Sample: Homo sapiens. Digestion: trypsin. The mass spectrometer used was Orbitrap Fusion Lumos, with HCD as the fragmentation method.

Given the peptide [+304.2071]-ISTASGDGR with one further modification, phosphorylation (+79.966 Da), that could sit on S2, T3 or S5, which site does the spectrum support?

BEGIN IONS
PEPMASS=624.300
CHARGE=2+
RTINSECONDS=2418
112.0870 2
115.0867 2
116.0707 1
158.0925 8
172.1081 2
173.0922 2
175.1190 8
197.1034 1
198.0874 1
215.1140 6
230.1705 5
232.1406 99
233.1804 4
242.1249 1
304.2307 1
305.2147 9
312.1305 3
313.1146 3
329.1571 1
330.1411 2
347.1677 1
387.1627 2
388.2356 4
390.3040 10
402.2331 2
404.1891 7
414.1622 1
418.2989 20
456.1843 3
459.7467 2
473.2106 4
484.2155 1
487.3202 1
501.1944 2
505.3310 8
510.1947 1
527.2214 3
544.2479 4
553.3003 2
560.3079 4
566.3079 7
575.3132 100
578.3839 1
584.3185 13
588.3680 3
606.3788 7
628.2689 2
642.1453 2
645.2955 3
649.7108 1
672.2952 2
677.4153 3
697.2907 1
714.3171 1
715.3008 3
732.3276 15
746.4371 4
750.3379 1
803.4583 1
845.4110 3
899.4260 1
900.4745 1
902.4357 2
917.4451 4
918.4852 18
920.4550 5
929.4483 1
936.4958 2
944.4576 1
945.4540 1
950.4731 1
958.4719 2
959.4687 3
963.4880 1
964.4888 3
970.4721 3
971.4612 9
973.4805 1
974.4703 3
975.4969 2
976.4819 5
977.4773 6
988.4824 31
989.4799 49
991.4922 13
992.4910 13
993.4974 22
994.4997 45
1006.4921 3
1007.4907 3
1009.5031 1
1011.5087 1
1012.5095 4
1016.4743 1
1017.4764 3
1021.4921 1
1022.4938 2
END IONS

It is on S5, making the peptide [+304.2071]-ISTAS[+79.9663]GDGR. b3 at 606.3788 and b4 at 677.4153 can be matched with the modification on S5, but not with it on T3. Ion evidence (b2 at 505.3310, b3 at 606.3788 and b4 at 677.4153) fits S5, not S2.

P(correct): 99%
Assignments:
m/z 112.0870: imm. R-NH3
m/z 158.0925: y1-NH3
m/z 173.0922: TA internal
m/z 175.1190: y1
m/z 215.1140: y2-NH3
m/z 232.1406: y2
m/z 305.2147: whole tag
m/z 329.1571: y3-H2O
m/z 330.1411: y3-NH3
m/z 347.1677: y3
m/z 387.1627: y4-NH3
m/z 390.3040: a1
m/z 404.1891: y4
m/z 418.2989: b1
m/z 473.2106: y5-H3PO4
m/z 487.3202: b2-H2O
m/z 505.3310: b2
m/z 544.2479: y6-H3PO4
m/z 575.3132: precursor-H3PO4++
m/z 578.3839: a3
m/z 588.3680: b3-H2O
m/z 606.3788: b3
m/z 645.2955: y7-H3PO4
m/z 677.4153: b4
m/z 732.3276: y8-H3PO4
m/z 746.4371: b5-H3PO4
m/z 803.4583: b6-H3PO4
m/z 918.4852: b7-H3PO4